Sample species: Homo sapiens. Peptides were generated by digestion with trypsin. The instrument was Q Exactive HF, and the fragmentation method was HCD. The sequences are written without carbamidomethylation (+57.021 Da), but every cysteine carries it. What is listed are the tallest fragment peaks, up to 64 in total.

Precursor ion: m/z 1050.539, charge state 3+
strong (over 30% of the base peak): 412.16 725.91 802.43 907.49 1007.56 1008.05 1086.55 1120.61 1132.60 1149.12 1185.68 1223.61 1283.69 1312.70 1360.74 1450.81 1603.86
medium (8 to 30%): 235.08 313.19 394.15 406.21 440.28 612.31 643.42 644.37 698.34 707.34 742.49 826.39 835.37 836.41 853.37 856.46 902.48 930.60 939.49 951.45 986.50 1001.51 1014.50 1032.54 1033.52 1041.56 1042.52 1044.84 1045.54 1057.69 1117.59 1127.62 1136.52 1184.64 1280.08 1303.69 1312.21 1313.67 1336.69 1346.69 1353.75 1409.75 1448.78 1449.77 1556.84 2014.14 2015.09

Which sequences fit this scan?
GGGGGGSPGPTAGPEPLSLPGILHFIQHEWAR (firm)

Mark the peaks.
b7-H2O = 412.16 | y9++ = 612.31 | y5 = 698.34 | y13++ = 802.43 | y6 = 826.39 | b12-H2O = 835.37 | b12 = 853.37 | y15++ = 902.48 | y7 = 939.49 | y17++ = 1007.56 | b24++ = 1032.54 | prec-NH3+++ = 1044.84 | y8 = 1086.55 | y19++ = 1120.61 | y20++ = 1149.12 | y21++ = 1184.64 | y9 = 1223.61 | y23++ = 1283.69 | y24-NH3++ = 1303.69 | y24++ = 1312.21 | y24++ 13C = 1312.70 | y10 = 1336.69 | y25++ = 1360.74 | y11 = 1449.77 | y13 = 1603.86 | y17 = 2014.14

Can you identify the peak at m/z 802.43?
That peak, m/z 802.43, is y13++: the last 13 residues (PGILHFIQHEWAR), charge 2+.

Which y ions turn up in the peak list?
y5, y6, y7, y8, y9, y10, y11, y13, y15, y17, y19, y20, y21, y23, y24 and y25.